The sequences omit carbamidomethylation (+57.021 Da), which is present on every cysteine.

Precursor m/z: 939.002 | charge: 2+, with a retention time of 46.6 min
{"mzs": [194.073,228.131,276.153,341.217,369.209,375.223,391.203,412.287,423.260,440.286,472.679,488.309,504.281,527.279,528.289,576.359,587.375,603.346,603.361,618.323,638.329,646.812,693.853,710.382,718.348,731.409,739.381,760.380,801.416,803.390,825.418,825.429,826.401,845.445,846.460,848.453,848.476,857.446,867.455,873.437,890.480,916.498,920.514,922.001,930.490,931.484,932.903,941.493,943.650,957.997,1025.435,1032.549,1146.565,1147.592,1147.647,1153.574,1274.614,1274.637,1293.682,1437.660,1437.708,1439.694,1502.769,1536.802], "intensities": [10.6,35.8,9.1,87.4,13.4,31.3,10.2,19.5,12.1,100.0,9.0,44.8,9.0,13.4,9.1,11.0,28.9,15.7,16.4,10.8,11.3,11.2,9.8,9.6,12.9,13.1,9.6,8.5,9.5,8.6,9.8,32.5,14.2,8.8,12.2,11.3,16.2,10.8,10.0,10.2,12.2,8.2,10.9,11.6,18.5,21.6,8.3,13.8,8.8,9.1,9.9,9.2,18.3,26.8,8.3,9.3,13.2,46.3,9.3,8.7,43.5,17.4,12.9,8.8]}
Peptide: VQLVYQNNAEMVIVEK
Assignment confidence: 99%
PTMs: none; Formula: C83H137N21O26S; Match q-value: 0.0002; Observed mass: 1875.989 Da; Residues the ladder does not order: V1-Q2, N8-M11, E15-K16
Matched peaks: 228.131 b(2), 276.153 y(2), 341.217 b(3), 375.223 y(3), 423.260 b(4)-NH3, 440.286 b(4), 488.309 y(4), 504.281 int. QLVY, 587.375 y(5), 603.346 b(5), 731.409 b(6), 760.380 y(13)-NH3++, 825.429 y(14)++, 845.445 b(7), 930.490 p-NH3++, 941.493 b(8)-H2O, 1032.549 y(9), 1146.565 y(10), 1274.637 y(11), 1437.708 y(12), 1502.769 b(13), 1536.802 y(13)

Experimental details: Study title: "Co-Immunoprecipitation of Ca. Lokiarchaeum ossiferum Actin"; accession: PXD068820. Source organism: Candidatus Lokiarchaeum ossiferum. Recorded for this sample: material: formaldehyde-crosslinked cell lysate; treatment: IgG beads (control); extract: immunoprecipitation, on-bead digest. The protein sample was treated with trypsin for digestion. Tandem mass spectra were obtained on timsTOF HT.